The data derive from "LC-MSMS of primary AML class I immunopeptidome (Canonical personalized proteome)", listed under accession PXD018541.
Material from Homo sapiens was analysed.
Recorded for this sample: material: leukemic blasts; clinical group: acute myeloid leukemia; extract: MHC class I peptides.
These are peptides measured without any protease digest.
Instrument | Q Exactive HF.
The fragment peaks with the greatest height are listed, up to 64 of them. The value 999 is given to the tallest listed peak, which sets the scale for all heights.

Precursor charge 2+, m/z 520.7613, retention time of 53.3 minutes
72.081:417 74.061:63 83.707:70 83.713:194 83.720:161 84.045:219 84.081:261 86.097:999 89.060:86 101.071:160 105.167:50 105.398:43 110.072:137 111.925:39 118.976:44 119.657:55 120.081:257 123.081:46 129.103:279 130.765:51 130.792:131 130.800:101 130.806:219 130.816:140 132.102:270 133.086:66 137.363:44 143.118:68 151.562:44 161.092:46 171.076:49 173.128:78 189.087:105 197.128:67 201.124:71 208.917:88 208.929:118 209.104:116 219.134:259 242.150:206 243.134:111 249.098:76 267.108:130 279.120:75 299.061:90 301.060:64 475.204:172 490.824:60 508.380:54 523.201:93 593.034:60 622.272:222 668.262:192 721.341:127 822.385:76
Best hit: AHEHFVTSL
How sure: 99%
Molecular formula: C47H69N13O14
Theoretical neutral mass: 1039.5087 Da
Intensity explained: 51%
Backbone bonds with an ion: 6 of 8
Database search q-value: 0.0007
Protein: Platelet-activating factor acetylhydrolase IB subunit beta (PAFAH1B1, P43034)
Protein positions: 378-386
Taxon: Homo sapiens
Precursor neutral mass: 1039.508 Da
Order taken from the database: A1-H2, E3-H4
Fragment matches:
Imm-V 72.081
Imm-T 74.061
Imm-E-H2O 84.045
Imm-L/I 86.097
Imm-H 110.072
Imm-F 120.081
y1 132.102
int TS-CO 161.092
int TS-H2O 171.076
int TS 189.087
y2-H2O 201.124
b2 209.104
y2 219.134
int HE-H2O 249.098
int HE 267.108
b4 475.204
b5 622.272
b6 721.341
b7 822.385